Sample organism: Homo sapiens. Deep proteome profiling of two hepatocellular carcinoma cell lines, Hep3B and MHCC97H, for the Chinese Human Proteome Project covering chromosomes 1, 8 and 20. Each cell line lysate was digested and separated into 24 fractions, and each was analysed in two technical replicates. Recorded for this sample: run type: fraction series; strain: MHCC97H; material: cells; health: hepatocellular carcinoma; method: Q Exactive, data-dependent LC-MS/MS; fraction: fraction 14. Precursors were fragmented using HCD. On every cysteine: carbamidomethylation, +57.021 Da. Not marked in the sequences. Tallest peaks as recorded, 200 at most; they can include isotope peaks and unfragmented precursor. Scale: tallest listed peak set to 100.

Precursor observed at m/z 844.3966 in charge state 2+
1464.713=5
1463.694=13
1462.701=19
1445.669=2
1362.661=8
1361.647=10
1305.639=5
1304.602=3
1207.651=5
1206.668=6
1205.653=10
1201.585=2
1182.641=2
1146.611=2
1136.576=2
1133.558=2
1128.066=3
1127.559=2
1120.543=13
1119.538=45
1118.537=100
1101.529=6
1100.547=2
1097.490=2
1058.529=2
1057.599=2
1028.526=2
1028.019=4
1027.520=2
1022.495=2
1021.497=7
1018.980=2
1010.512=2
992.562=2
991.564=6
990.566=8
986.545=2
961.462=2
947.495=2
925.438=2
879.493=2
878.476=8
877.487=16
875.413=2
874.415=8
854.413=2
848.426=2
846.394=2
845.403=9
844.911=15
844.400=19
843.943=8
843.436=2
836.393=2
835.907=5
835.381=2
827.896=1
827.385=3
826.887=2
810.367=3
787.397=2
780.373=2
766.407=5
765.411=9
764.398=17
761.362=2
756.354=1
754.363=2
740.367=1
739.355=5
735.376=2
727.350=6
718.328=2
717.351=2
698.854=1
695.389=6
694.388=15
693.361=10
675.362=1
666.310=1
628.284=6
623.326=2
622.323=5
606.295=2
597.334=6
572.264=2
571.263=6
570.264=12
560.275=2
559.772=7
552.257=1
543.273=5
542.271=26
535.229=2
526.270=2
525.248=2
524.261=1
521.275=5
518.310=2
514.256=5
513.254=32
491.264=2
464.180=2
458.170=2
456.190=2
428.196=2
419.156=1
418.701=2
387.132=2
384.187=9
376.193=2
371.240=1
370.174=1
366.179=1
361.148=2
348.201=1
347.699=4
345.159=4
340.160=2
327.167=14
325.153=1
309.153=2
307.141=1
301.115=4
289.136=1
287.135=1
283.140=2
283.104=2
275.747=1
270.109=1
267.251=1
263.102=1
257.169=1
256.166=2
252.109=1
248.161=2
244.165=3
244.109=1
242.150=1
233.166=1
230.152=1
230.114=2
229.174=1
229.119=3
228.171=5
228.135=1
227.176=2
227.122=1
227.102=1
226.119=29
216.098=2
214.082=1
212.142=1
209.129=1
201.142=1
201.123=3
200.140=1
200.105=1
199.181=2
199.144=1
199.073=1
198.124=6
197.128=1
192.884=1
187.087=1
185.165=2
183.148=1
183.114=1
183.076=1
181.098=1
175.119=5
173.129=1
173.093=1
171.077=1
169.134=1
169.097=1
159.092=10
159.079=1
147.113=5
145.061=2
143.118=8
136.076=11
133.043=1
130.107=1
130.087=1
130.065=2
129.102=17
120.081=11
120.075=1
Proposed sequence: PQTGWPFFVDHNSR, fairly confident, 90%
Modifications: none | Elemental formula: C78H106N22O21 | Theoretical neutral mass: 1686.7903 Da | Error: -6.9 ppm | Intensity explained: 53% | Source protein: BAG family molecular chaperone regulator 3 (BAG3, O95817) | Taxon: Homo sapiens | Observed mass: 1686.779 Da | Order not shown by the fragments: P1-Q2, N12-S13
Identified fragments:
- imm(F), 120.08
- imm(W), 159.09
- y1, 175.12
- a2, 198.12
- b2, 226.12
- b2 M+1, 227.12
- int(QT), 230.11
- int(GW), 244.11
- int(HN), 252.11
- int(QTG), 287.14
- b3-H2O, 309.15
- b3, 327.17
- int(TGW), 345.16
- b4-H2O, 366.18
- y3, 376.19
- b4, 384.19
- int(PFFV), 491.26
- y4, 513.25
- y4 M+1, 514.26
- a5, 542.27
- a5 M+1, 543.27
- b5-H2O, 552.26
- y9++, 559.77
- y9++ M+1, 560.28
- b5, 570.26
- b5 M+1, 571.26
- b5 M+2, 572.26
- int(PFFVD), 606.30
- y5, 628.28
- y6, 727.35
- precursor-H2O++, 835.38
- precursor++, 844.40
- y7, 874.42
- y7 M+1, 875.41
- b8, 961.46
- y8, 1021.50
- y8 M+1, 1022.50
- y9-H2O, 1100.55
- y9-NH3, 1101.53
- y9, 1118.54
- y9 M+1, 1119.54
- y9 M+2, 1120.54
- y10, 1304.60
- y11, 1361.65
- y11 M+1, 1362.66
- y12-NH3, 1445.67
- y12, 1462.70
- y12 M+1, 1463.69